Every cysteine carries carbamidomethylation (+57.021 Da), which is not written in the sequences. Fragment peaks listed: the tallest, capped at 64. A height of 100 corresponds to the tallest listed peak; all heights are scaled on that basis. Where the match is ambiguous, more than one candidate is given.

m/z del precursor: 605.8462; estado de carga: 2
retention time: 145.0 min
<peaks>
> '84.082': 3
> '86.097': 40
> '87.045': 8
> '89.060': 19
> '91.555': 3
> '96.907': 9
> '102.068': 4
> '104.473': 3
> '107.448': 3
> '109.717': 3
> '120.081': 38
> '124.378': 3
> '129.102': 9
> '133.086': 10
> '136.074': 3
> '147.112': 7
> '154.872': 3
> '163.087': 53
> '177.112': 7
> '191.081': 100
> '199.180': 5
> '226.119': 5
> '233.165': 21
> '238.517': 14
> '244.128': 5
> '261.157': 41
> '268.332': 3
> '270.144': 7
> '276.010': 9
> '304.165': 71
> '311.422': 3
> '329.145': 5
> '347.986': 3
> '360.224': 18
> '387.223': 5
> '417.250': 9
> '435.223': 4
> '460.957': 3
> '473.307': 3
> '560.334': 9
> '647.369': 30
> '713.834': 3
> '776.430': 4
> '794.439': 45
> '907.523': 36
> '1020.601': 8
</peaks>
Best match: (carb)-FLLFSSLVNK
Assignment confidence: 90%
Elemental formula: C58H91N13O15
Calculated monoisotopic mass: 1209.6758 Da
Precursor mass error: +1.7 ppm
Explained intensity: 77%
From protein: Nodal modulator 1 (Nomo1, D3ZSA9)
Residues: 227-236
Protein's organism: Rattus norvegicus
Assigned peaks: immonium K-NH3 at 84.082, immonium L/I at 86.097, immonium F at 120.081, y1-H2O at 129.102, y1 at 147.112, a1 at 163.087, b1 at 191.081, y2-NH3 at 244.128, y2 at 261.157, b2 at 304.165, y3 at 360.224, int(SSLV) at 387.223, b3 at 417.250, int(LFSS) at 435.223, y4 at 473.307, y5 at 560.334, y6 at 647.369, y7-H2O at 776.430, y7 at 794.439, y8 at 907.523, y9 at 1020.601

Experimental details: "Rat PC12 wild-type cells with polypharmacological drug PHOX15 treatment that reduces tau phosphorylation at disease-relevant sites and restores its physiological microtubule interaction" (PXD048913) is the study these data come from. Species: Rattus norvegicus. Proteolysis: trypsin. Measured on Q Exactive.